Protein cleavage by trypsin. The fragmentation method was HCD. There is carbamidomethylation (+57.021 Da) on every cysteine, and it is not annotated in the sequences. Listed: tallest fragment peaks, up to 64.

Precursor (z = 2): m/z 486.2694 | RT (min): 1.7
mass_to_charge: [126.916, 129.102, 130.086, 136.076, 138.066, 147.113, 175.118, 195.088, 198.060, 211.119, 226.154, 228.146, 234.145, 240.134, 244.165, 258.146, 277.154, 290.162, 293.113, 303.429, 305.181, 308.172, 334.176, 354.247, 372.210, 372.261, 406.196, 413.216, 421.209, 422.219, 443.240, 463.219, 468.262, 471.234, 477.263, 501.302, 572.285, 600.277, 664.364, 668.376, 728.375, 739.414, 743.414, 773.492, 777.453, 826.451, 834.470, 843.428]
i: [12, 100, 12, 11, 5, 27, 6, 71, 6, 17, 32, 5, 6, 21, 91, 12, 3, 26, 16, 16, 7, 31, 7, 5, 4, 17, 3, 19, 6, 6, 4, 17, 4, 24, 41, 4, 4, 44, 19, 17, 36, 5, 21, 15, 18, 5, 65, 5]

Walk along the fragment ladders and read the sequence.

Neutral precursor mass: 970.524 Da, from m/z 486.2694 at charge 2+.

Starting from water plus a proton (19.018), the y series reads from the C-terminus:
y1 147.113: +128.095 = K
y2 244.165: +97.052 = P
y3 372.261: +128.096 = K
y4 501.302: +129.041 = E
y5 664.364: +163.062 = Y
y6 777.453: +113.089 = L/I
y7 834.470: +57.017 = G
Last y ion to MH+: 137.06 = H

The b-ion series, read from the N-terminus, with a start of 1.007 (one proton):
b2 195.088: +194.081 = tentatively G + H, order unknown
b3 308.172: +113.084 = L/I
b4 471.234: +163.062 = Y
b5 600.277: +129.043 = E
b6 728.375: +128.098 = K
Remaining mass between the last b ion and MH+ - H2O: 225.15 = tentatively K + P, order unknown

The sequence assigned to this spectrum is HGLYEKPK, and its computed mass is 970.524 Da. The mass differences alone cannot distinguish L from I.

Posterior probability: 99%
Peak assignments: {"y1-18": 129.102, "y1-17": 130.086, "immonium Y": 136.076, "y1": 147.113, "b2": 195.088, "y2-18": 226.154, "internal EK-18": 240.134, "y2": 244.165, "internal EK": 258.146, "internal LY": 277.154, "b3-18": 290.162, "internal YE": 293.113, "b3": 308.172, "internal GLY": 334.176, "y3-18": 354.247, "y3": 372.261, "internal LYE": 406.196, "b7(2+)": 413.216, "internal YEK": 421.209, "a4": 443.240, "internal GLYE": 463.219, "b4": 471.234, "p-18(2+)": 477.263, "y4": 501.302, "a5": 572.285, "b5": 600.277, "y5": 664.364, "b6": 728.375, "y6": 777.453, "y7": 834.470}